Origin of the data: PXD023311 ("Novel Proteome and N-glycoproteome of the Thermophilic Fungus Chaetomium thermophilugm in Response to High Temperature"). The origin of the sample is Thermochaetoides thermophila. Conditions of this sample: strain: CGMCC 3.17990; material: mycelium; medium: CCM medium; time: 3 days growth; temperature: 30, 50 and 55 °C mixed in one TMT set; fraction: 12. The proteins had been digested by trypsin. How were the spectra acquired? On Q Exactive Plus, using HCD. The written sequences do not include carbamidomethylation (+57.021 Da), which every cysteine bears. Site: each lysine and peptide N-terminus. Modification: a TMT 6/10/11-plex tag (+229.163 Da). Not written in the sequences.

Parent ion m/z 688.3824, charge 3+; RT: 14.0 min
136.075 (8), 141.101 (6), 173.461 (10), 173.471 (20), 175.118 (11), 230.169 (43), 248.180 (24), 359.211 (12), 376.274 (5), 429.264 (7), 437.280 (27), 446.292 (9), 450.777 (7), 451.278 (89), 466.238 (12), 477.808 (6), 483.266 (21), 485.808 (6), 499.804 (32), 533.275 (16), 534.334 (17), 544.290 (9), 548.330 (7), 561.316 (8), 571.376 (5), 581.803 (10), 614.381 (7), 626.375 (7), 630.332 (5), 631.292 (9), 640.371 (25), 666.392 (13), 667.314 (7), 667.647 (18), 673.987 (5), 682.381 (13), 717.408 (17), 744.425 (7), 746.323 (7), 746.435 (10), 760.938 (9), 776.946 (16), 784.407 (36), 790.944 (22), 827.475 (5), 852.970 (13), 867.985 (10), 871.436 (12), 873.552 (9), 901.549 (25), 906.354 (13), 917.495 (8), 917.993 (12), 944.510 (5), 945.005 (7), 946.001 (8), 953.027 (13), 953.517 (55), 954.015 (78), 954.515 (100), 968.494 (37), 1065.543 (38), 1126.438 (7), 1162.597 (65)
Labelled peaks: 175.118 (y1 +R); 483.266 (y5); 630.332 (y6 +F); 784.407 (y8 +PG); 871.436 (y9 +S); 968.494 (y10 +P); 1065.543 (y11 +P); 533.275 (y11^2); 1162.597 (y12 +P); 581.803 (y12^2); 852.970 (y15^2 +GQK); 359.211 (b1 +E); 544.290 (b3 +GQ); 901.549 (b4 +K); 451.278 (b4^2); 499.804 (b5^2 +P); 548.330 (b6^2 +P); 640.371 (b8^2 +PS); 717.408 (b10^2 +PG); 790.944 (b11^2 +F); 867.985 (b13^2 +PG); 466.238 (y5-17); 873.552 (a4); 682.381 (prec-18^3); 230.169 (tag ion)
Top candidate: EGQKPPPSPGFPGPGR 99%
Modifications: only the fixed ones
Elemental formula: C88[13C]8H149N23[15N]2O25
Calculated monoisotopic mass: 2062.1366 Da
Mass error: -5.4 ppm
Bond coverage: 11 of 15
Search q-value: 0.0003
Protein match: Putative rab guanyl-nucleotide exchange factor (CTHT_0000130, G0RXR6)
Location: 619-634
Neutral mass: 2062.125 Da